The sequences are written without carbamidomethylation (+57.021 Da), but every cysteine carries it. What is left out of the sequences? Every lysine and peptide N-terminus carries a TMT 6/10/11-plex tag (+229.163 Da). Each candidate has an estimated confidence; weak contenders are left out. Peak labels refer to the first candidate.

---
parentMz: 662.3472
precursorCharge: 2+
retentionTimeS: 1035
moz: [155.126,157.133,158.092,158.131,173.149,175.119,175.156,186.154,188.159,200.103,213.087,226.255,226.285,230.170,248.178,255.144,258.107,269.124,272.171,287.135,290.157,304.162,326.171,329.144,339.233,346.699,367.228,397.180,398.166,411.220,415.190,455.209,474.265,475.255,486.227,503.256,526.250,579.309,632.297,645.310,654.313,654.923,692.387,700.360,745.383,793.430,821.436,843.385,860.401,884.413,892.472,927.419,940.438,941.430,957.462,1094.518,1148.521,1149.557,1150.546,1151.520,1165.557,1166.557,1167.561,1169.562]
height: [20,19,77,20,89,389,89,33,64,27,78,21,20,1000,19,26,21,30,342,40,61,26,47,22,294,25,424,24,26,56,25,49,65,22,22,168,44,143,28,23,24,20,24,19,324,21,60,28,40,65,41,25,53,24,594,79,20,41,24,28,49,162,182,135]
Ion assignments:
mz,ion
175.119,y1+ +R
304.162,y2+ +E
503.256,y4+ +AQ
632.297,y5+ +E
745.383,y6+ +I
860.401,y7+ +D
957.462,y8+ +P
367.228,b1+ +H
579.309,b3+ +PD
692.387,b4+ +I
346.699,b4++
821.436,b5+ +E
411.220,b5++
892.472,b6+ +A
158.092,y1-NH3+
287.135,y2-NH3+
415.190,y3-NH3+
486.227,y4-NH3+
843.385,y7-NH3+
940.438,y8-NH3+
339.233,a1+
200.103,internal AQ
213.087,internal PD
258.107,internal QE
326.171,internal PDI
329.144,internal EAQ
455.209,internal PDIE
526.250,internal PDIEA
654.313,internal PDIEAQ
230.170,whole tag
Candidates, best first:
1. HPDIEAQER | 99%
Mods: only the fixed ones
Elemental formula: C53[13C]4H91N16[15N]O19
Calculated mass: 1322.6782 Da
Mass error: +1.3 ppm
Intensity explained: 69%
Backbone bonds with an ion: 8 of 8
Taxon: Homo sapiens
Measured neutral mass: 1322.680 Da
Order taken from the database: none

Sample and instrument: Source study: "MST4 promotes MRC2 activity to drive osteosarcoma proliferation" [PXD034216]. Species sampled: Homo sapiens. Experimental condition: strain: SaOS-2; material: osteosarcoma cells; tmt mix: MST4 overexpression and empty vector control, three replicates each. Proteolysis was carried out with trypsin. Spectra from Orbitrap Fusion, fragmentation method HCD.